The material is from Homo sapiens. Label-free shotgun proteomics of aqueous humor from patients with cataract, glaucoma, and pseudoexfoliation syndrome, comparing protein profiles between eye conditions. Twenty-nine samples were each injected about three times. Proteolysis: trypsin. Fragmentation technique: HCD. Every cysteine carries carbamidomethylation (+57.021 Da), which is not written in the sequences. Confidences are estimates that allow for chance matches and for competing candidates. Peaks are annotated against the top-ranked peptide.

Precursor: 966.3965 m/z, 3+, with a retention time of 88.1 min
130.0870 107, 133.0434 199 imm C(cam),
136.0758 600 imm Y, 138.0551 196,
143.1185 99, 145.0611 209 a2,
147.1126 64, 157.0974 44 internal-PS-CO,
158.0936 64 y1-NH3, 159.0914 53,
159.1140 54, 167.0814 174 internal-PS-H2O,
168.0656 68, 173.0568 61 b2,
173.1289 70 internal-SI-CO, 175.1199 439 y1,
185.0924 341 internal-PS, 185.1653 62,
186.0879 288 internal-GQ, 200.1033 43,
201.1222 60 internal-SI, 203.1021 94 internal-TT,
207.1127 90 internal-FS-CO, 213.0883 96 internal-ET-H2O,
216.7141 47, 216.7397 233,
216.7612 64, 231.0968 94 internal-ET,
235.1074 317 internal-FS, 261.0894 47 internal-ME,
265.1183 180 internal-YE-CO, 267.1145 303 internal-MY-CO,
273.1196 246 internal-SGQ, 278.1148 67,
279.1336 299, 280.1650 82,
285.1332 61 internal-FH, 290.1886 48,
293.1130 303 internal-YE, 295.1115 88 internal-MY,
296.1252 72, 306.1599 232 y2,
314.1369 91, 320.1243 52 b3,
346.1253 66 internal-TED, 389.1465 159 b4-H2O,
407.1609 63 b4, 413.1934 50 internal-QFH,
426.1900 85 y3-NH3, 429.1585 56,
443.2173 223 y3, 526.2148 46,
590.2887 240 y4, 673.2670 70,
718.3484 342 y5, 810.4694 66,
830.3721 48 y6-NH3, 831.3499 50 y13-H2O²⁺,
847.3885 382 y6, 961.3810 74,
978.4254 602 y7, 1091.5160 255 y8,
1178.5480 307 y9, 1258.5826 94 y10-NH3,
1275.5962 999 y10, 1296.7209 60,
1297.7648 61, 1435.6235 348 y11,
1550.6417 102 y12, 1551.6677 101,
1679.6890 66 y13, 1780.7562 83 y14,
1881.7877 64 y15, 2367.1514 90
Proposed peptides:
1. GDFSGQMYETTEDCPSIMEQFHMR at M+1 (strong)
Modifications: only the fixed ones
Chemical formula: C121H178N32O43S4
Calculated mass: 2895.1608 Da
Explained intensity: 80%
Bonds covered: 18 of 23
Protein match: Gamma-crystallin S (CRYGS, P22914)
Location: 102-125
Organism: Homo sapiens